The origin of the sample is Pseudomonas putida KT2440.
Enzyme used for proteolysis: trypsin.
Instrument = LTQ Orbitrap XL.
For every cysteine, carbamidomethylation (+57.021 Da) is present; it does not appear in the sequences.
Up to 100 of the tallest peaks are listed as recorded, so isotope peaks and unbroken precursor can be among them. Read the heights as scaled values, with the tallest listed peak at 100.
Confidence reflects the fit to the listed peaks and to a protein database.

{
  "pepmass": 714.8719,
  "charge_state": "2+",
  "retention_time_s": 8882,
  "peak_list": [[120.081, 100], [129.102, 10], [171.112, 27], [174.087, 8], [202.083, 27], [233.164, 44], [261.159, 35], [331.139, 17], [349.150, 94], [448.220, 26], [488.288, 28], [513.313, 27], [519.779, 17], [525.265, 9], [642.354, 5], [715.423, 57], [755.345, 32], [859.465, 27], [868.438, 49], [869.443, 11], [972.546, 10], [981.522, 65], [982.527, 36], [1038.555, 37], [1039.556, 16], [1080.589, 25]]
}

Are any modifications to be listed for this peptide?
The answer is no.

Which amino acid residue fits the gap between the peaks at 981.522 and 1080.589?
gap=99.067; residue=valine (V); residue mass=99.068

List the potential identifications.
{"NSFVIITEYNTK": "high"}

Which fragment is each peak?
- y4+, 525.265
- y7+ +ITE, 868.438
- y8+ +I, 981.522
- y9+ +V, 1080.589
- b2+ +NS, 202.083
- b3+ +F, 349.150
- b4+ +V, 448.220
- y1-H2O+, 129.102
- b3-H2O+, 331.139
- a2+, 174.087
- immonium F, 120.081
- y7+ M+1, 869.443
- y8+ M+1, 982.527

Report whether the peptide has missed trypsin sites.
No site was missed.